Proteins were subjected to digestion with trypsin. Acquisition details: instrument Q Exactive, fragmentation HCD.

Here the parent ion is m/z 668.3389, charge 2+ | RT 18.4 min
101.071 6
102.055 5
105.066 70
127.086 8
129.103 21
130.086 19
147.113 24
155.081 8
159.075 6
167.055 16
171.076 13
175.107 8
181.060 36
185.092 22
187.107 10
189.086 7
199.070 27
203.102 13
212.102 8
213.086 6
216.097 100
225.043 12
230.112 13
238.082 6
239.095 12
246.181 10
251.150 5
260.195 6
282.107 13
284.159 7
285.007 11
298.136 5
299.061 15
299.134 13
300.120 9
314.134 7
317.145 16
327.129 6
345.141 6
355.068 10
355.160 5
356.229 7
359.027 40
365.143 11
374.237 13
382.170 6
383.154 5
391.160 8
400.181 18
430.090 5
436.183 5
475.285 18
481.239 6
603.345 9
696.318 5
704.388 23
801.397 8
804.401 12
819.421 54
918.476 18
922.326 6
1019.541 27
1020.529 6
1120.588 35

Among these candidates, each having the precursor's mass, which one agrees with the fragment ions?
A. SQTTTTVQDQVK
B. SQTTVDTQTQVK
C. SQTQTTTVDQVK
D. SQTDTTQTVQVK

Answer B: SQTTVDTQTQVK. The number of matched b and y ions is 8 for A, 12 for B, 7 for C and 7 for D.

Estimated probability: 0.99
Peak annotations:
216.097 → b2
819.421 → y7
1120.588 → y10
1019.541 → y9
199.070 → b2-NH3
147.113 → y1
704.388 → y6
185.092 → internal-TT-H2O
129.103 → y1-H2O
130.086 → y1-NH3
918.476 → y8
475.285 → y4
400.181 → b4-H2O
317.145 → b3
230.112 → internal-QT
299.134 → b3-H2O
203.102 → internal-TT
374.237 → y3
246.181 → y2
300.120 → b3-NH3
603.345 → y5
175.107 → internal-TT-CO
801.397 → y7-H2O
212.102 → internal-QT-H2O
356.229 → y3-H2O
327.129 → internal-DTQ-H2O
345.141 → internal-DTQ
101.071 → Q immonium